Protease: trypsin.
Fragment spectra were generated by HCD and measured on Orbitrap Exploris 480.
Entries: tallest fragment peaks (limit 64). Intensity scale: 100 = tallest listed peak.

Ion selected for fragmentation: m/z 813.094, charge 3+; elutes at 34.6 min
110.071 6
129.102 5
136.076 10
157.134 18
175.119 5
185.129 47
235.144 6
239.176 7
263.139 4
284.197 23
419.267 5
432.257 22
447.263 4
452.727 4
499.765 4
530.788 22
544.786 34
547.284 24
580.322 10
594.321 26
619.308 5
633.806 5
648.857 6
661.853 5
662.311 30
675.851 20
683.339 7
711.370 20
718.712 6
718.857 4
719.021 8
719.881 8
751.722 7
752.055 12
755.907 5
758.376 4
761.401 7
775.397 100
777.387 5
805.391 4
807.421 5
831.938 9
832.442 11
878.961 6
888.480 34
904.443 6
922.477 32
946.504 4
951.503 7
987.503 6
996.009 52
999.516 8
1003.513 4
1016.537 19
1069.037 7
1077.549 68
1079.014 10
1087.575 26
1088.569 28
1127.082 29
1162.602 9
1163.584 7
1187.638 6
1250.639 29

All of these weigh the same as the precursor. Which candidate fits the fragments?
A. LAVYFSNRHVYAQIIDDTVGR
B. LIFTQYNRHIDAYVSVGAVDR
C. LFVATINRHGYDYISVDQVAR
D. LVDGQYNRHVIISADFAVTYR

Option A, LAVYFSNRHVYAQIIDDTVGR. Count the b and y ions that match: 26 for A, 2 for B, 3 for C and 2 for D.

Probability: 0.99
What each peak is: imm H 110.071, imm Y 136.076, a2 157.134, y1 175.119, b2 185.129, internal VY-CO 235.144, internal VY 263.139, b3 284.197, a4 419.267, y4 432.257, b4 447.263, y9-H2O++ 499.765, b9++ 544.786, y5 547.284, y6 662.311, b11++ 675.851, b12++ 711.370, y19+++ 751.722, y19+++ isotope 752.055, y7-NH3 758.376, y7 775.397, b7-H2O 777.387, precursor-NH3+++ 807.421, b14++ 831.938, b14++ isotope 832.442, y15++ 878.961, y8 888.480, y16++ 922.477, b8 951.503, y17-NH3++ 987.503, y17++ 996.009, y9-NH3 999.516, b17++ 1003.513, y9 1016.537, y18-NH3++ 1069.037, y18++ 1077.549, y10 1087.575, b9 1088.569, y19++ 1127.082, y20++ 1162.602, b10 1187.638, y11 1250.639